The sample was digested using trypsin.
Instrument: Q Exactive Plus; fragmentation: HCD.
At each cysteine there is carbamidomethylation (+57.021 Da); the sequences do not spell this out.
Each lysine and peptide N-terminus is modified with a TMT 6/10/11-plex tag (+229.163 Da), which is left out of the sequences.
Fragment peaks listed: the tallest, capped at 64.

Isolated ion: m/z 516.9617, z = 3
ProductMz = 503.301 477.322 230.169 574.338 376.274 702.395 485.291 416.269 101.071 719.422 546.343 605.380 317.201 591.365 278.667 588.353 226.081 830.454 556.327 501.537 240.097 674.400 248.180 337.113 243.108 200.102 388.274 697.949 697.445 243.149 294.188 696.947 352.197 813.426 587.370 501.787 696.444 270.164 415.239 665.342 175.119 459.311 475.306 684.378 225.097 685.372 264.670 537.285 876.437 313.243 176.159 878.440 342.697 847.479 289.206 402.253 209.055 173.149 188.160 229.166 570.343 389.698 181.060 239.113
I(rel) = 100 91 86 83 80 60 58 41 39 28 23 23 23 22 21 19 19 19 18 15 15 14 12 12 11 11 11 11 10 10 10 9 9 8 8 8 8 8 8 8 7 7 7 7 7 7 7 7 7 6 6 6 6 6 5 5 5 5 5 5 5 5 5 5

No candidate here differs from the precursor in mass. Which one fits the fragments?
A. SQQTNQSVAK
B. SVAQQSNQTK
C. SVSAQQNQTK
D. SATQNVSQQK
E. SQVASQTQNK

(C)
Per candidate, the matched b and y ions number 2 for A, 7 for B, 11 for C, 4 for D and 6 for E.

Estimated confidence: 0.99
Peak assignments:
- 101.071: imm(Q)
- 200.102: int AQ
- 230.169: intact tag
- 243.108: int QN
- 289.206: a1
- 294.188: y3-H2O++
- 317.201: b1
- 376.274: y1
- 388.274: a2
- 415.239: y5-H2O++
- 416.269: b2
- 459.311: y2-H2O
- 475.306: a3
- 477.322: y2
- 485.291: b3-H2O
- 503.301: b3
- 546.343: a4
- 556.327: b4-H2O
- 574.338: b4
- 587.370: y3-H2O
- 588.353: y3-NH3
- 605.380: y3
- 674.400: a5
- 685.372: b5-NH3
- 702.395: b5
- 719.422: y4
- 813.426: b6-NH3
- 830.454: b6
- 847.479: y5